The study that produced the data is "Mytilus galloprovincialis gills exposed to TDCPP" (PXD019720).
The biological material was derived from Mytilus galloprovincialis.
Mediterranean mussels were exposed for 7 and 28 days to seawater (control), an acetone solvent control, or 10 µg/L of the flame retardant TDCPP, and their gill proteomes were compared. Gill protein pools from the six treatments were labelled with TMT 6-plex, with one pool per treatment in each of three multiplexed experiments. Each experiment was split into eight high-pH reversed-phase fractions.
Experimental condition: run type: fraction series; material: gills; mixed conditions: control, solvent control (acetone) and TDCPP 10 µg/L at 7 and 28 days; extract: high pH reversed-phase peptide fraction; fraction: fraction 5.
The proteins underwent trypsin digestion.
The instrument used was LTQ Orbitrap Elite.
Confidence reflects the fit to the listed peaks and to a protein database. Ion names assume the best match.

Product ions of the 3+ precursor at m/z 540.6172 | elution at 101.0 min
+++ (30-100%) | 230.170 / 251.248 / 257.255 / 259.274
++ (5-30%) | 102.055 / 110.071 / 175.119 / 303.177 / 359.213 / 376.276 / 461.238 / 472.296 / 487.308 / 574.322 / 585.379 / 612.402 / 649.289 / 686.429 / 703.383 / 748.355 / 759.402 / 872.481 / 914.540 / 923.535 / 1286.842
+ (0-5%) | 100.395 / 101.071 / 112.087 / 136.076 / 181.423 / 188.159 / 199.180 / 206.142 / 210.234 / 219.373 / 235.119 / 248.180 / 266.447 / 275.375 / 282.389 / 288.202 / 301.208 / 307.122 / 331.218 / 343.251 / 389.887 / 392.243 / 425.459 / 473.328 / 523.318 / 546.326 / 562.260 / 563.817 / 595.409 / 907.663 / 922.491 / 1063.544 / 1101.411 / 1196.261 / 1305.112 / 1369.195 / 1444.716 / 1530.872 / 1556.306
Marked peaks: 175.119 -> y1+ | 303.177 -> y2+ | 562.260 -> y5+ | 649.289 -> y6+ | 748.355 -> y7+ | 301.208 -> b1+ | 461.238 -> b2+ | 574.322 -> b3+ | 759.402 -> b5+ | 872.481 -> b6+ | 546.326 -> a3+ | 101.071 -> imm Q | 112.087 -> imm R-NH3 | 230.170 -> cleaved tag
Proposed sequence: [TMT6plex]-AC[Carbamidomethyl]IQGLVSSGDQR (high, 99%)
Chemical formula: C63[13C]4H115N20[15N]O23S | Calculated monoisotopic mass: 1618.8300 Da | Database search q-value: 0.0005 | Source protein: TNF receptor-associated factor 2 (MGAL_10B080022, A0A8B6E7Q3) | Measured neutral mass: 1618.830 Da